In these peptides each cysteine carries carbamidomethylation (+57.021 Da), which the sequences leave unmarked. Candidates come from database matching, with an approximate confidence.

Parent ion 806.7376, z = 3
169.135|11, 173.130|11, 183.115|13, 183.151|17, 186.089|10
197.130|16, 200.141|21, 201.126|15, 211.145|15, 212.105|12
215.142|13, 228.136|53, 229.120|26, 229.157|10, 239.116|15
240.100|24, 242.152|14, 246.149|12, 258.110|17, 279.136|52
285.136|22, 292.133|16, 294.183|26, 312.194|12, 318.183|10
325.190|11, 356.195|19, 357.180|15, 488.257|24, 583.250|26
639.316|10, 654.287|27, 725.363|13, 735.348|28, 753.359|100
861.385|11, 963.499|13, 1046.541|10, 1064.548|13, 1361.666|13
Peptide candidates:
1. THTQDAVPLTLGQEFSGYVQQV 90%
Theoretical neutral mass: 2417.1863 Da
Mass error: +1.9 ppm
Share of listed intensity explained: 53%
Bond coverage: 7 of 21
Source protein: Fumarate hydratase, mitochondrial (Fh, P97807)
Protein's organism: Mus musculus
Measured neutral mass: 2417.191 Da
Specificity: one end was not made by the enzyme
Annotated peaks:
m/z 246.149: y2
m/z 239.116: b2
m/z 583.250: b5
m/z 292.133: b5²⁺
m/z 654.287: b6
m/z 753.359: b7
m/z 963.499: b9
m/z 1064.548: b10
m/z 228.136: y2-H2O
m/z 229.120: y2-NH3
m/z 356.195: y3-H2O
m/z 357.180: y3-NH3
m/z 735.348: b7-H2O
m/z 1046.541: b10-H2O
m/z 725.363: a7
m/z 294.183: internal-PLT-H2O
m/z 312.194: internal-PLT

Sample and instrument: The sample derives from Mus musculus. Cleavage enzyme: trypsin. Acquisition was done on timsTOF. Where isotope peaks gave a fragment's charge, it was converted to its singly charged m/z.